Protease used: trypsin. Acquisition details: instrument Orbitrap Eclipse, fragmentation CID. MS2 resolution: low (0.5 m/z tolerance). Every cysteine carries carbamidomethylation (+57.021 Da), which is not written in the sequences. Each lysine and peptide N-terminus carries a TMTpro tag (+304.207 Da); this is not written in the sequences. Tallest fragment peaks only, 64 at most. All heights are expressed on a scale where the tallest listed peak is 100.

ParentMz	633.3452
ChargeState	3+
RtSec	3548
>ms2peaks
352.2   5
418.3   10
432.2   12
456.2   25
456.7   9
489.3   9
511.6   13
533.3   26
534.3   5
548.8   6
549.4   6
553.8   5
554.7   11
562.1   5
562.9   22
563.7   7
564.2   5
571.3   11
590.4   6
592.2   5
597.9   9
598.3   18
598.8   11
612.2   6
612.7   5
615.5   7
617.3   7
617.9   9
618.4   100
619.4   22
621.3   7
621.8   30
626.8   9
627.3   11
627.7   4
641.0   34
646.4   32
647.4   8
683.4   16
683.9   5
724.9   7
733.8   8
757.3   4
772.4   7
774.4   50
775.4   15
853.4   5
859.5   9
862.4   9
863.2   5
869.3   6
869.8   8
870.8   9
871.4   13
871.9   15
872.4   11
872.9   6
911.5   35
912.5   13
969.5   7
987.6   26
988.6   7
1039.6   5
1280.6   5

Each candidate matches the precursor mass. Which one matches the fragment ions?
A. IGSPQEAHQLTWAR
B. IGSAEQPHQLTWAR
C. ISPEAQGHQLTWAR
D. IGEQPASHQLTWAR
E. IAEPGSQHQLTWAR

(E)

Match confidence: 0.99
Peak labels:
- 618.4: b3
- 774.4: y6
- 911.5: y7
- 641.0: y11²⁺
- 646.4: y5
- 987.6: b7
- 533.3: y4
- 456.2: y7²⁺
- 562.9: b8²⁺
- 619.4: b3 isotope
- 683.4: b10²⁺
- 775.4: y6 isotope
- 912.5: y7 isotope
- 432.2: y3
- 418.3: b1
- 489.3: b2
- 862.4: b13²⁺
- 617.9: b9-H2O²⁺
- 859.5: b6
- 626.8: b9²⁺
- 647.4: y5 isotope
- 733.8: b11²⁺
- 969.5: b7-H2O
- 988.6: b7 isotope
- 772.4: b5
- 724.9: b11-H2O²⁺
- 590.4: a3
- 592.2: y10²⁺
- 1039.6: y8
- 1280.6: y11
- 553.8: b8-H2O²⁺
- 534.3: y4 isotope
- 757.3: y6-NH3